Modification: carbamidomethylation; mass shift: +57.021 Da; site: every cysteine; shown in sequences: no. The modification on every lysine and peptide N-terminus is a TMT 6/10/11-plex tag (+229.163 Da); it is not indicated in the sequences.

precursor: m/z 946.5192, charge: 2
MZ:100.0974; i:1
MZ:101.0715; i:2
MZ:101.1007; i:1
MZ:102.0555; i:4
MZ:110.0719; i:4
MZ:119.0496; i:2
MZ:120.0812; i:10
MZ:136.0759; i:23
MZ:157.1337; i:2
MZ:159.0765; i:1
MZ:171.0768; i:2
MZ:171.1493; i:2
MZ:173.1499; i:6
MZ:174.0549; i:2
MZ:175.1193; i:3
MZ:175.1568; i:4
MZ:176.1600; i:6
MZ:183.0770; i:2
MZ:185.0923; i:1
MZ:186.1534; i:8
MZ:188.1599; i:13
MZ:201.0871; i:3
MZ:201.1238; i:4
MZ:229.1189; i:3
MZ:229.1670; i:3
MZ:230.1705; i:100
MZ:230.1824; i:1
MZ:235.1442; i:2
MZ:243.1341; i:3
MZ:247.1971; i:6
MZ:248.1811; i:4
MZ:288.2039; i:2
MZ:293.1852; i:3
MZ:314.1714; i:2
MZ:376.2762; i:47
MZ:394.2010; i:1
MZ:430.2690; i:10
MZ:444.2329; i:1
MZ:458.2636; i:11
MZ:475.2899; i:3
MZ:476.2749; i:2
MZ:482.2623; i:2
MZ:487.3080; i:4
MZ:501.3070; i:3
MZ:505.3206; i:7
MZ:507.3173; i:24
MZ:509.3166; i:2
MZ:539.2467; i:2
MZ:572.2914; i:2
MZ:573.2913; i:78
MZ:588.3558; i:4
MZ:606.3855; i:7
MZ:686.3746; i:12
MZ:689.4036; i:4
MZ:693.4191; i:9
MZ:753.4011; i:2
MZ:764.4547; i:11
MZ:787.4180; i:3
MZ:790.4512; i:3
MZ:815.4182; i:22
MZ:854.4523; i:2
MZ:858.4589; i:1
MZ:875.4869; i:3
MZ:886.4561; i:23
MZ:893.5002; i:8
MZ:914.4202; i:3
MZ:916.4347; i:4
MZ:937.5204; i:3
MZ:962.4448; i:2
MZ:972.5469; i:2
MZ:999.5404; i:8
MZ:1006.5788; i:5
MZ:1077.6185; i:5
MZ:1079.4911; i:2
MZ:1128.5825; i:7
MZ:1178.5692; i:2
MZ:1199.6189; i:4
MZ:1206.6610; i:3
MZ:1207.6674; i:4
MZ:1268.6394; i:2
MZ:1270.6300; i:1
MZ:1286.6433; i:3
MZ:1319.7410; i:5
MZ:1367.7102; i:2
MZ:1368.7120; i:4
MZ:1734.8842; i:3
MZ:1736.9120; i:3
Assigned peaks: imm E 102.0555; internal AS 159.0765; internal EA-H2O 183.0770; internal EA 201.0871; internal DI-CO 201.1238; internal DI 229.1189; intact tag 230.1705; internal IE 243.1341; internal IEA 314.1714; y1 376.2762; a2 430.2690; b2 458.2636; y2 507.3173; b3 573.2913; y3 606.3855; b4 686.3746; y4 693.4191; y5 764.4547; a5 787.4180; b5 815.4182; a6 858.4589; y6-H2O 875.4869; b6 886.4561; y6 893.5002; prec-H2O++ 937.5204; b7 999.5404; y7 1006.5788; y8 1077.6185; b8 1128.5825; b9 1199.6189; y9 1206.6610; y9 13C 1207.6674; b10-H2O 1268.6394; b10 1286.6433; y10 1319.7410; b11-H2O 1367.7102; b11-H2O 13C 1368.7120
Peptide matches:
1) PMDIEAIEASVMK (0.99)
Chemical formula: C77[13C]8H144N16[15N]2O25S2
Calculated monoisotopic mass: 1891.0201 Da
Error: +2.0 ppm
Matched intensity: 71%
Bonds covered: 11 of 12
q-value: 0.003
Source protein: Pyruvate dehydrogenase E1 component subunit beta, mitochondrial (Pdhb, Q9D051)
Observed mass: 1891.024 Da
Order not shown by the fragments: P1-M2

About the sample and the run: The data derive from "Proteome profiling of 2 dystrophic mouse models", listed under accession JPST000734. Sample source (organism): Mus musculus. Recorded for this sample: strain: C57BL/6 background; material: tibialis anterior muscle; health: mixed: healthy and Duchenne muscular dystrophy models; multiplexed genotypes: wild type, mdx, mdx52 (3 mice each); fraction: IEF fraction 26. The peptides result from digestion with trypsin. The peptide ions were fragmented by HCD; the mass spectrometer was Q Exactive.